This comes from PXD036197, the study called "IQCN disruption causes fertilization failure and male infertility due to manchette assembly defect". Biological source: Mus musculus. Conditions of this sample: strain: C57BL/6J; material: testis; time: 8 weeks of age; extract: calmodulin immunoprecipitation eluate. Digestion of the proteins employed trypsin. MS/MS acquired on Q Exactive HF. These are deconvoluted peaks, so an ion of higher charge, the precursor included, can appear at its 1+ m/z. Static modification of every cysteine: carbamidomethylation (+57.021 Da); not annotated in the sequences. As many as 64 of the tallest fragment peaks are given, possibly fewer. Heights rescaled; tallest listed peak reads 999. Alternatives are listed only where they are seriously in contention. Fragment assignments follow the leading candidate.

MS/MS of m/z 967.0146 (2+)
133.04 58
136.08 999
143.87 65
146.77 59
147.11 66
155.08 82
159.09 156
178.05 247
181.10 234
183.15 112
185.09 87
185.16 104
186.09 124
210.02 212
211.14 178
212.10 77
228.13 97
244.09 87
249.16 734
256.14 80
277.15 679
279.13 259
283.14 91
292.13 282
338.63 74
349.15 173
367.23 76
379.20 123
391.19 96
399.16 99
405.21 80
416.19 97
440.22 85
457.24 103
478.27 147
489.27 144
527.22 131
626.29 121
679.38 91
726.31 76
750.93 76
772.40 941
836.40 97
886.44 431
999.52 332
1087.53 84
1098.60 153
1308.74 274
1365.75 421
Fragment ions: 136.08 imm. Y, 147.11 y(1), 155.08 internal GP, 159.09 imm. W, 183.15 internal PI-CO, 186.09 internal QG, 211.14 internal PI, 212.10 internal NP, 228.13 internal LN, 244.09 internal DQ, 249.16 a(2), 277.15 b(2), 283.14 internal QGP, 292.13 internal YQ, 349.15 internal YQG, 367.23 internal GPIV, 399.16 internal PWD, 405.21 internal LYQ, 440.22 b(3), 489.27 y(4), 527.22 internal PWDQ, 626.29 internal PWDQV, 772.40 y(6), 886.44 y(7), 999.52 y(8), 1098.60 y(9), 1308.74 y(11), 1365.75 y(12)
Possible identities:
1. YLYQGPIVLNPWDQVK	0.99
Modified residues: none
Formula: C93H137N21O24
Mass error: +0.1 ppm
Explained intensity: 75%
Bonds covered: 10 of 15
Protein match: Alpha-S2-casein (CSN1S2, P02663)
Taxon: Bos taurus
Specificity: one end was not made by the enzyme
Order taken from the database: Y1-L2, P6-I7, P11-W12, D13-V15